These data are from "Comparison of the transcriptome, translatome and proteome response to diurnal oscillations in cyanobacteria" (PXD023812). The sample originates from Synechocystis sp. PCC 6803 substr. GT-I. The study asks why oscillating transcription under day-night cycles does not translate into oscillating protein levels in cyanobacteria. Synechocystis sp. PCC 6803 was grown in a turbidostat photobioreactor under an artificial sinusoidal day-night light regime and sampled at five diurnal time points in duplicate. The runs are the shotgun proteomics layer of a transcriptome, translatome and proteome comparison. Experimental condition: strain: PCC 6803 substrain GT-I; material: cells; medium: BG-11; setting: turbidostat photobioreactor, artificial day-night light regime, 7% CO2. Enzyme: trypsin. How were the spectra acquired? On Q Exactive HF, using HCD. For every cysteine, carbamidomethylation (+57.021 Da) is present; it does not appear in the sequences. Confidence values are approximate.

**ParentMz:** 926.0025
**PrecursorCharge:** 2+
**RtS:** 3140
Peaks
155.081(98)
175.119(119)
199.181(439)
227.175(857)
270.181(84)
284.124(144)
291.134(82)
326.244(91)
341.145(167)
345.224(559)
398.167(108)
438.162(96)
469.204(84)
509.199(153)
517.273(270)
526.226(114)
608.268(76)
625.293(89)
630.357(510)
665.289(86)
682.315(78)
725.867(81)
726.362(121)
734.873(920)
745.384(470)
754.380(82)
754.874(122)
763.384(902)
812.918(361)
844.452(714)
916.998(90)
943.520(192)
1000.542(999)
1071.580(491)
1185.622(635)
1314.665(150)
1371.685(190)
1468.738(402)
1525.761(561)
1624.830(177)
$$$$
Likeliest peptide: ILVGPGENAGVVDLGDGLR, probability 99%
Molecular formula: C80H135N23O27
Error: +0.4 ppm
Explained intensity: 94%
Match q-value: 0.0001
Protein match: Phosphoribosylformylglycinamidine synthase subunit PurL (purL, P72644)
Residues: 66-84
Protein's organism: Synechocystis sp.
Fragment matches: 155.08 -> internal GP; 175.12 -> y(1)+; 199.18 -> a(2)+; 227.18 -> b(2)+; 270.18 -> internal LVG; 284.12 -> internal PGE; 326.24 -> b(3)+; 341.15 -> internal GPGE; 345.22 -> y(3)+; 398.17 -> internal PGEN; 469.20 -> internal PGENA; 517.27 -> y(5)+; 526.23 -> internal PGENAG; 630.36 -> y(6)+; 725.87 -> y(15)-H2O++; 726.36 -> y(15)-NH3++; 734.87 -> y(15)++; 745.38 -> y(7)+; 754.38 -> y(16)-H2O++; 754.87 -> y(16)-NH3++; 763.38 -> y(16)++; 812.92 -> y(17)++; 844.45 -> y(8)+; 917.00 -> precursor-H2O++; 943.52 -> y(9)+; 1000.54 -> y(10)+; 1071.58 -> y(11)+; 1185.62 -> y(12)+; 1314.67 -> y(13)+; 1371.69 -> y(14)+; 1468.74 -> y(15)+; 1525.76 -> y(16)+; 1624.83 -> y(17)+